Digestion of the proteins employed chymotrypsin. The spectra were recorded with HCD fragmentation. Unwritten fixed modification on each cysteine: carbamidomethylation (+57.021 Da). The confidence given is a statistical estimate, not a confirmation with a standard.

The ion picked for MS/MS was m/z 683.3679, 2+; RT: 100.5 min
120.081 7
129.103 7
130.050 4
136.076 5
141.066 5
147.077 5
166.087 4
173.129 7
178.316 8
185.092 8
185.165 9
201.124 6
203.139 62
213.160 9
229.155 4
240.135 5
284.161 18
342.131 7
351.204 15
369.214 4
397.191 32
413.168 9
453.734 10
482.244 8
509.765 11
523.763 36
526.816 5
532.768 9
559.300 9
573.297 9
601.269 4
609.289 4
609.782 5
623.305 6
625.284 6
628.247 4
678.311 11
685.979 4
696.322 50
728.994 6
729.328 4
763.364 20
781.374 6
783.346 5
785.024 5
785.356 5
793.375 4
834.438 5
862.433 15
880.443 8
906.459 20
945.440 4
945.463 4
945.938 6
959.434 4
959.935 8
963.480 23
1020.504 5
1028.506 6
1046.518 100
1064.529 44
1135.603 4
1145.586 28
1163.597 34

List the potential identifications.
{"SPVPEDAPLGTVIA": "very high, 98%"}

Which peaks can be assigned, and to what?
mz,ion
203.139,y2
185.092,b2
284.161,b3
625.284,b6
696.322,b7
793.375,b8
906.459,b9
963.480,b10
1064.529,b11
1163.597,b12
678.311,b7-18
945.463,b10-18
1046.518,b11-18
1145.586,b12-18
1135.603,a12
173.129,internal TV-28
185.165,internal VI-28
201.124,internal TV
213.160,internal VI
342.131,internal PED
369.214,internal PLGT
413.168,internal PEDA
609.289,internal PVPEDA
623.305,internal PEDAPL

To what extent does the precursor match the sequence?
Since the calculated m/z is 683.3666, the error works out to +1.8 ppm.